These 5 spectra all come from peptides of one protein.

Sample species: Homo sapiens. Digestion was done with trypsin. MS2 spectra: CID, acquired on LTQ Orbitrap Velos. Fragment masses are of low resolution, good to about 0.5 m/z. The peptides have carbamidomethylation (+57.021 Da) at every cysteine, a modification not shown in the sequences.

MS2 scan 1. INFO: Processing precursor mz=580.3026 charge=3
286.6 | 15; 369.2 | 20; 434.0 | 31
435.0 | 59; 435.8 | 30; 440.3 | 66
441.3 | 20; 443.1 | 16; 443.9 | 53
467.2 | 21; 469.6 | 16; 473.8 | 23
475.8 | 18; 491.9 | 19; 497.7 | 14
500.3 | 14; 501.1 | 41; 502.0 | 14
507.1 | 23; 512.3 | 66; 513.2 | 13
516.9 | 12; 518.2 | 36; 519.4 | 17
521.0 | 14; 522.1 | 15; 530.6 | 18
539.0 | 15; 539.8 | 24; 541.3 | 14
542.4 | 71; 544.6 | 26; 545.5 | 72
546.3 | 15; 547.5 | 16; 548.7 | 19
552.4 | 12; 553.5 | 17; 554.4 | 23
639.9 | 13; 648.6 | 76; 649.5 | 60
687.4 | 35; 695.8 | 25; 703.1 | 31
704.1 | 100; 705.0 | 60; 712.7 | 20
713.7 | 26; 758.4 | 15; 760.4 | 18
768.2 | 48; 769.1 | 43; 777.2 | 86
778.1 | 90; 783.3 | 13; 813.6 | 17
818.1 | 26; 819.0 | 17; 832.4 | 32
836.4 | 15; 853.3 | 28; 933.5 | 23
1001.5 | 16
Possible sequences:
#1 NAEQYK(+4.03)DQADK(+4.03)ASTR(+6.02) (near certain)
Identified fragments:
286.6 | 15 "?"; 369.2 | 20 "y3"; 434.0 | 31 "b11 3+"
435.0 | 59 "?"; 435.8 | 30 "?"; 440.3 | 66 "y4"
441.3 | 20 "y4 M+1"; 443.1 | 16 "b4"; 443.9 | 53 "y8 2+"
467.2 | 21 "?"; 469.6 | 16 "?"; 473.8 | 23 "?"
475.8 | 18 "y12 3+"; 491.9 | 19 "?"; 497.7 | 14 "?"
500.3 | 14 "?"; 501.1 | 41 "y9 2+"; 502.0 | 14 "?"
507.1 | 23 "?"; 512.3 | 66 "?"; 513.2 | 13 "?"
516.9 | 12 "?"; 518.2 | 36 "?"; 519.4 | 17 "?"
521.0 | 14 "?"; 522.1 | 15 "?"; 530.6 | 18 "?"
539.0 | 15 "?"; 539.8 | 24 "?"; 541.3 | 14 "?"
542.4 | 71 "y14 3+"; 544.6 | 26 "?"; 545.5 | 72 "?"
546.3 | 15 "?"; 547.5 | 16 "?"; 548.7 | 19 "?"
552.4 | 12 "?"; 553.5 | 17 "?"; 554.4 | 23 "y5-H2O"
639.9 | 13 "?"; 648.6 | 76 "y11 2+"; 649.5 | 60 "?"
687.4 | 35 "y6"; 695.8 | 25 "?"; 703.1 | 31 "?"
704.1 | 100 "?"; 705.0 | 60 "?"; 712.7 | 20 "y12 2+"
713.7 | 26 "?"; 758.4 | 15 "y7"; 760.4 | 18 "?"
768.2 | 48 "?"; 769.1 | 43 "?"; 777.2 | 86 "y13 2+"
778.1 | 90 "?"; 783.3 | 13 "?"; 813.6 | 17 "?"
818.1 | 26 "?"; 819.0 | 17 "?"; 832.4 | 32 "?"
836.4 | 15 "?"; 853.3 | 28 "b7"; 933.5 | 23 "?"
1001.5 | 16 "y9"

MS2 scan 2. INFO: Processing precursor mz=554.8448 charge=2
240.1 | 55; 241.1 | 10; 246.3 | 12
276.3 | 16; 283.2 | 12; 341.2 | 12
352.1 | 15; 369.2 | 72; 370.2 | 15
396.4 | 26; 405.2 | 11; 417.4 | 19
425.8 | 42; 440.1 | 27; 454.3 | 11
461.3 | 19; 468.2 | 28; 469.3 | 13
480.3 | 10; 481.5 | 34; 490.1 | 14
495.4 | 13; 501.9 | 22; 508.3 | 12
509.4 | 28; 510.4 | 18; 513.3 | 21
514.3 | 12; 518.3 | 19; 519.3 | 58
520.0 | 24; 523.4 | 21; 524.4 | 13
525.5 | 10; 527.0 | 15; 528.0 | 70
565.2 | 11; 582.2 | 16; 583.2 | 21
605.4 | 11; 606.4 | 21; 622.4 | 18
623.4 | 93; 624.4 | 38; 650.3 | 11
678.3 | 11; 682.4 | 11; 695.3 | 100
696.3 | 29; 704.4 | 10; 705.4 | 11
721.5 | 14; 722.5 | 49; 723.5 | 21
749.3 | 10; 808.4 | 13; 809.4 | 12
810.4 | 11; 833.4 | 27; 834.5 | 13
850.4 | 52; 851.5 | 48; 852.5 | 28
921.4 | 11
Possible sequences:
#1 EQEVNILK(+4.03)K(+4.03) (near certain)
Identified fragments:
240.1 | 55 "b2-H2O"; 241.1 | 10 "?"; 246.3 | 12 "?"
276.3 | 16 "?"; 283.2 | 12 "y2"; 341.2 | 12 "?"
352.1 | 15 "?"; 369.2 | 72 "b3-H2O"; 370.2 | 15 "b3-H2O M+1"
396.4 | 26 "y3"; 405.2 | 11 "?"; 417.4 | 19 "?"
425.8 | 42 "?"; 440.1 | 27 "?"; 454.3 | 11 "?"
461.3 | 19 "?"; 468.2 | 28 "b4-H2O"; 469.3 | 13 "?"
480.3 | 10 "?"; 481.5 | 34 "?"; 490.1 | 14 "?"
495.4 | 13 "?"; 501.9 | 22 "?"; 508.3 | 12 "?"
509.4 | 28 "y4"; 510.4 | 18 "?"; 513.3 | 21 "?"
514.3 | 12 "?"; 518.3 | 19 "?"; 519.3 | 58 "?"
520.0 | 24 "?"; 523.4 | 21 "?"; 524.4 | 13 "?"
525.5 | 10 "?"; 527.0 | 15 "?"; 528.0 | 70 "?"
565.2 | 11 "?"; 582.2 | 16 "b5-H2O"; 583.2 | 21 "b5-NH3"
605.4 | 11 "?"; 606.4 | 21 "?"; 622.4 | 18 "?"
623.4 | 93 "y5"; 624.4 | 38 "y5 M+1"; 650.3 | 11 "?"
678.3 | 11 "?"; 682.4 | 11 "?"; 695.3 | 100 "b6-H2O"
696.3 | 29 "b6-H2O M+1"; 704.4 | 10 "?"; 705.4 | 11 "?"
721.5 | 14 "?"; 722.5 | 49 "y6"; 723.5 | 21 "y6 M+1"
749.3 | 10 "?"; 808.4 | 13 "b7-H2O"; 809.4 | 12 "?"
810.4 | 11 "?"; 833.4 | 27 "?"; 834.5 | 13 "?"
850.4 | 52 "?"; 851.5 | 48 "y7"; 852.5 | 28 "y7 M+1"
921.4 | 11 "?"

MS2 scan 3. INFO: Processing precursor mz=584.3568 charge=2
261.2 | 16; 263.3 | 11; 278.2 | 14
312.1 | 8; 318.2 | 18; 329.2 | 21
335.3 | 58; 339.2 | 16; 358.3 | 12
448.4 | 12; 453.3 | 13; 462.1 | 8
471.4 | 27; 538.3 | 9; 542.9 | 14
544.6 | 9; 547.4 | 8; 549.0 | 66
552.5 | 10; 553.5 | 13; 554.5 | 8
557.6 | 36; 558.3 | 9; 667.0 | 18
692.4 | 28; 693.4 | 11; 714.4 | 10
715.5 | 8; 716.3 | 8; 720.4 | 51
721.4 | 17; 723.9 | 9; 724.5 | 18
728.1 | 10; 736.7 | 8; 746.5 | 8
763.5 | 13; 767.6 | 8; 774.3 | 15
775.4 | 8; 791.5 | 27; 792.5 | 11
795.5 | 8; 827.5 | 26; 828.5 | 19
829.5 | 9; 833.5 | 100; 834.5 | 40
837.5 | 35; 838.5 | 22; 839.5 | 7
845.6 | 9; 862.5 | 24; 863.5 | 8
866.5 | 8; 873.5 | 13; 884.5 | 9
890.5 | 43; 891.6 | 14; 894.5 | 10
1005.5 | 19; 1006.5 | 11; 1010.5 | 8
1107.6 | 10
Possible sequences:
#1 R(+6.02)GDLPFVVPR(+6.02) (near certain)
Identified fragments:
261.2 | 16 "?"; 263.3 | 11 "?"; 278.2 | 14 "y2"
312.1 | 8 "y5 2+"; 318.2 | 18 "b3-NH3"; 329.2 | 21 "?"
335.3 | 58 "b3"; 339.2 | 16 "?"; 358.3 | 12 "?"
448.4 | 12 "b4"; 453.3 | 13 "?"; 462.1 | 8 "?"
471.4 | 27 "?"; 538.3 | 9 "?"; 542.9 | 14 "?"
544.6 | 9 "?"; 547.4 | 8 "?"; 549.0 | 66 "?"
552.5 | 10 "?"; 553.5 | 13 "?"; 554.5 | 8 "?"
557.6 | 36 "?"; 558.3 | 9 "?"; 667.0 | 18 "?"
692.4 | 28 "b6"; 693.4 | 11 "b6 M+1"; 714.4 | 10 "?"
715.5 | 8 "?"; 716.3 | 8 "?"; 720.4 | 51 "y6"
721.4 | 17 "y6 M+1"; 723.9 | 9 "?"; 724.5 | 18 "?"
728.1 | 10 "?"; 736.7 | 8 "?"; 746.5 | 8 "?"
763.5 | 13 "a7"; 767.6 | 8 "?"; 774.3 | 15 "?"
775.4 | 8 "?"; 791.5 | 27 "b7"; 792.5 | 11 "b7 M+1"
795.5 | 8 "?"; 827.5 | 26 "?"; 828.5 | 19 "?"
829.5 | 9 "?"; 833.5 | 100 "y7"; 834.5 | 40 "y7 M+1"
837.5 | 35 "?"; 838.5 | 22 "?"; 839.5 | 7 "?"
845.6 | 9 "?"; 862.5 | 24 "a8"; 863.5 | 8 "?"
866.5 | 8 "?"; 873.5 | 13 "b8-NH3"; 884.5 | 9 "?"
890.5 | 43 "b8"; 891.6 | 14 "b8 M+1"; 894.5 | 10 "?"
1005.5 | 19 "y9"; 1006.5 | 11 "y9 M+1"; 1010.5 | 8 "?"
1107.6 | 10 "?"

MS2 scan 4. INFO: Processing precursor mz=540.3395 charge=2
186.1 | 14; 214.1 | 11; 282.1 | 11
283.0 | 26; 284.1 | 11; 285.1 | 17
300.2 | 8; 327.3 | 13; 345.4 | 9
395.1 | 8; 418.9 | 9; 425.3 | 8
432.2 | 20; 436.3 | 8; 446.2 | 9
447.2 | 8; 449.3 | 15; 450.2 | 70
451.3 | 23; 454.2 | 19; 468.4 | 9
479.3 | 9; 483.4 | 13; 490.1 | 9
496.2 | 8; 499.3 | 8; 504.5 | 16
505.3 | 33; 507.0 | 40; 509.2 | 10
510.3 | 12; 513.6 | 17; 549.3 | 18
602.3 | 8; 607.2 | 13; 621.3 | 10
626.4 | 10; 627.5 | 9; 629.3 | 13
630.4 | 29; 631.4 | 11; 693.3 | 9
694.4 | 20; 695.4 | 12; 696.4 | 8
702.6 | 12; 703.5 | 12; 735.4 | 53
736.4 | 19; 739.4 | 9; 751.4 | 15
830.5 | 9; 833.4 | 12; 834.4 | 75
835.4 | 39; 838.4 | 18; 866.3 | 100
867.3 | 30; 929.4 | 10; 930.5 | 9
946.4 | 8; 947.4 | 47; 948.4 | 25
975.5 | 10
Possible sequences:
#1 K(+4.03)LVWVPSDK(+4.03) (near certain)
Identified fragments:
186.1 | 14 "?"; 214.1 | 11 "?"; 282.1 | 11 "?"
283.0 | 26 "?"; 284.1 | 11 "?"; 285.1 | 17 "?"
300.2 | 8 "?"; 327.3 | 13 "b3-H2O"; 345.4 | 9 "b3"
395.1 | 8 "?"; 418.9 | 9 "?"; 425.3 | 8 "?"
432.2 | 20 "y4-H2O"; 436.3 | 8 "?"; 446.2 | 9 "?"
447.2 | 8 "?"; 449.3 | 15 "?"; 450.2 | 70 "y4"
451.3 | 23 "y4 M+1"; 454.2 | 19 "?"; 468.4 | 9 "?"
479.3 | 9 "?"; 483.4 | 13 "?"; 490.1 | 9 "?"
496.2 | 8 "?"; 499.3 | 8 "?"; 504.5 | 16 "?"
505.3 | 33 "?"; 507.0 | 40 "?"; 509.2 | 10 "?"
510.3 | 12 "?"; 513.6 | 17 "?"; 549.3 | 18 "y5"
602.3 | 8 "?"; 607.2 | 13 "?"; 621.3 | 10 "?"
626.4 | 10 "?"; 627.5 | 9 "?"; 629.3 | 13 "?"
630.4 | 29 "b5"; 631.4 | 11 "b5 M+1"; 693.3 | 9 "?"
694.4 | 20 "?"; 695.4 | 12 "?"; 696.4 | 8 "?"
702.6 | 12 "?"; 703.5 | 12 "?"; 735.4 | 53 "y6"
736.4 | 19 "y6 M+1"; 739.4 | 9 "?"; 751.4 | 15 "?"
830.5 | 9 "?"; 833.4 | 12 "?"; 834.4 | 75 "y7"
835.4 | 39 "y7 M+1"; 838.4 | 18 "?"; 866.3 | 100 "?"
867.3 | 30 "?"; 929.4 | 10 "b8"; 930.5 | 9 "?"
946.4 | 8 "?"; 947.4 | 47 "y8"; 948.4 | 25 "y8 M+1"
975.5 | 10 "?"

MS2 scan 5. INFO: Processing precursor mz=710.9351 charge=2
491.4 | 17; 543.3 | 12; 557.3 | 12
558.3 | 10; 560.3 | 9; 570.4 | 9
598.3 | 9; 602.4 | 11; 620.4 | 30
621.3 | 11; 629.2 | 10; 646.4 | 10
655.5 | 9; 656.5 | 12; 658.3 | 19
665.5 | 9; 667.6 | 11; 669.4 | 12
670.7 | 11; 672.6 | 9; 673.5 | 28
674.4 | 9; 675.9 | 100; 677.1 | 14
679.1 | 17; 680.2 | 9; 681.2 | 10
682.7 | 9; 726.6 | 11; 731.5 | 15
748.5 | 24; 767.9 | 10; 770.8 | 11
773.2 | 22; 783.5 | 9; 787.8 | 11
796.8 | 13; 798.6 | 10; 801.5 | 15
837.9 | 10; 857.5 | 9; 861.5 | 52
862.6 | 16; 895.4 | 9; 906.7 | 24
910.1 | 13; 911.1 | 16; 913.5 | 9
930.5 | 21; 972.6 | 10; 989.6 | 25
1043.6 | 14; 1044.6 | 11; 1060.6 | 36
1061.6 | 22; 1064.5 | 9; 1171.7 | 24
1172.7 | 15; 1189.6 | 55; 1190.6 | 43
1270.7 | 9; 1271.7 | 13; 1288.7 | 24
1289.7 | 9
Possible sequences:
#1 K(+4.03)VEAQLQELQVK(+4.03) (near certain)
Identified fragments:
491.4 | 17 "y4"; 543.3 | 12 "b5-NH3"; 557.3 | 12 "?"
558.3 | 10 "?"; 560.3 | 9 "b5"; 570.4 | 9 "?"
598.3 | 9 "?"; 602.4 | 11 "y5-H2O"; 620.4 | 30 "y5"
621.3 | 11 "y5 M+1"; 629.2 | 10 "?"; 646.4 | 10 "?"
655.5 | 9 "b6-H2O"; 656.5 | 12 "?"; 658.3 | 19 "?"
665.5 | 9 "?"; 667.6 | 11 "?"; 669.4 | 12 "?"
670.7 | 11 "?"; 672.6 | 9 "?"; 673.5 | 28 "b6"
674.4 | 9 "b6 M+1"; 675.9 | 100 "?"; 677.1 | 14 "?"
679.1 | 17 "?"; 680.2 | 9 "?"; 681.2 | 10 "?"
682.7 | 9 "?"; 726.6 | 11 "?"; 731.5 | 15 "?"
748.5 | 24 "y6"; 767.9 | 10 "?"; 770.8 | 11 "?"
773.2 | 22 "?"; 783.5 | 9 "b7-H2O"; 787.8 | 11 "?"
796.8 | 13 "?"; 798.6 | 10 "?"; 801.5 | 15 "b7"
837.9 | 10 "?"; 857.5 | 9 "?"; 861.5 | 52 "y7"
862.6 | 16 "y7 M+1"; 895.4 | 9 "?"; 906.7 | 24 "?"
910.1 | 13 "?"; 911.1 | 16 "?"; 913.5 | 9 "b8-NH3"
930.5 | 21 "b8"; 972.6 | 10 "y8-NH3"; 989.6 | 25 "y8"
1043.6 | 14 "b9"; 1044.6 | 11 "b9 M+1"; 1060.6 | 36 "y9"
1061.6 | 22 "y9 M+1"; 1064.5 | 9 "?"; 1171.7 | 24 "b10"
1172.7 | 15 "?"; 1189.6 | 55 "y10"; 1190.6 | 43 "y10 M+1"
1270.7 | 9 "b11"; 1271.7 | 13 "y11-NH3"; 1288.7 | 24 "y11"
1289.7 | 9 "y11 M+1"

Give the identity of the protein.
Myosin-9 (MYH9, P35579).